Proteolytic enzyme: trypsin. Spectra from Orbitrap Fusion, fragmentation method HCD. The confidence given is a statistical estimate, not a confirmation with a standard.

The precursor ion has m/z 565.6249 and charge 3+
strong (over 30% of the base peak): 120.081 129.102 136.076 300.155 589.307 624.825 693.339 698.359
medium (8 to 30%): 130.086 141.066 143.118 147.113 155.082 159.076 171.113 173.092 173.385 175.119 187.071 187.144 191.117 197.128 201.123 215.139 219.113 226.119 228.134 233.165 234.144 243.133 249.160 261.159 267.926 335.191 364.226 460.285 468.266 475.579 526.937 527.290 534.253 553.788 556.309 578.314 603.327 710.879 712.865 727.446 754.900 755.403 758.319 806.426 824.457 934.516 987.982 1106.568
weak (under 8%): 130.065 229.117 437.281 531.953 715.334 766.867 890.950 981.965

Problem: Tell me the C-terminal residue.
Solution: K = lysine.

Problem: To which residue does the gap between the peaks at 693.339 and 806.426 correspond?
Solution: The gap amounts to 113.087; the matching residue is leucine or isoleucine (L/I) at residue mass 113.084.

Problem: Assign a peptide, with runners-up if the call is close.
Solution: ADIFAAGDKIDATATSK [0.99]

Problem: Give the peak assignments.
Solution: F immonium at 120.081; y1-H2O at 129.102; y1-NH3 at 130.086; y1 at 147.113; internal-AT-H2O at 155.082; a2 at 159.076; internal-AT at 173.092; b2 at 187.071; internal-FA-CO at 191.117; internal-DI-CO at 201.123; internal-FA at 219.113; internal-DI at 229.117; internal-IF-CO at 233.165; y2 at 234.144; internal-IF at 261.159; b3 at 300.155; y3 at 335.191; y11(2+) at 553.788; y6 at 578.314; y13(2+) at 624.825; y7 at 693.339; y14(2+) at 698.359; y15(2+) at 754.900; y15(2+)+i at 755.403; y8 at 806.426; y9 at 934.516; y11 at 1106.568

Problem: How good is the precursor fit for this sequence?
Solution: The calculated m/z is 565.6247, so the error is +0.3 ppm.